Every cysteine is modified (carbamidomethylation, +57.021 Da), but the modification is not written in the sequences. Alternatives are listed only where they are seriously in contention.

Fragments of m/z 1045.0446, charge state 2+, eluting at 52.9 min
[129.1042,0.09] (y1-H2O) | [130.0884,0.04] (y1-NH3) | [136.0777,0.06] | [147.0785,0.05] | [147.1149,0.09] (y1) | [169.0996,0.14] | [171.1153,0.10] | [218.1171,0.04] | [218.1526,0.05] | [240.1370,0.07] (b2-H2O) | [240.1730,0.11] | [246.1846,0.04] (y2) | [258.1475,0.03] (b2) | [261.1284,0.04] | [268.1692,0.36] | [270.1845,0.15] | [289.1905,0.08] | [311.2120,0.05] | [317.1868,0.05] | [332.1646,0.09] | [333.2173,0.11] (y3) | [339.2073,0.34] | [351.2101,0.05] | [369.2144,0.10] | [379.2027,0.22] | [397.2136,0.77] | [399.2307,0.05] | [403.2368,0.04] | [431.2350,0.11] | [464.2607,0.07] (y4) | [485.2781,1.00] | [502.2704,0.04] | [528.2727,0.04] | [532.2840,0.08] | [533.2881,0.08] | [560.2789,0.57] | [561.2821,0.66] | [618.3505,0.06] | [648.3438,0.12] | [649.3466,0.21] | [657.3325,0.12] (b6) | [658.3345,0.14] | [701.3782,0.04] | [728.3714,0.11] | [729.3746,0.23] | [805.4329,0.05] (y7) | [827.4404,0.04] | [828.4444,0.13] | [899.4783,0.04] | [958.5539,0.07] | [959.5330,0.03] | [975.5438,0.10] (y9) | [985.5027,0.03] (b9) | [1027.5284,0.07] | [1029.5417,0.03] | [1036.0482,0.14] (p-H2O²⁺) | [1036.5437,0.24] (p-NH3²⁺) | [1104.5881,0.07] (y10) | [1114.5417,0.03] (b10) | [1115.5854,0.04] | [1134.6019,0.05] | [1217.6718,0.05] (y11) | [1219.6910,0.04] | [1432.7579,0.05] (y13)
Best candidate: EKGLNDSQLEGLNNLMSVK, probable
Monoisotopic mass: 2088.0521 Da
Mass error: +10.8 ppm
Share of listed intensity explained: 17%
Cleavages seen: 10 of 18
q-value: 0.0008
Organism: Carnobacterium maltaromaticum
Neutral mass: 2088.075 Da
Residues whose order the peaks leave open: E1-K2, G3-D6, S7-Q8, G11-L12, N13-L15
Probably mixed in: VAVVEENDVQQM[+15.9949]IDTLAAK/2 at m/z 1045.04, with b2 = 171.1153 | y2 = 218.1526 | b3 = 270.1845 | y3 = 289.1905 | y6 = 618.3505 | y10 = 1134.6019

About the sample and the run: Sample conditions: material: bacterial cells; medium: meat simulation medium; time: exponential growth phase. Protease used: trypsin. Instrument: Q Exactive HF-X (fragmentation by HCD).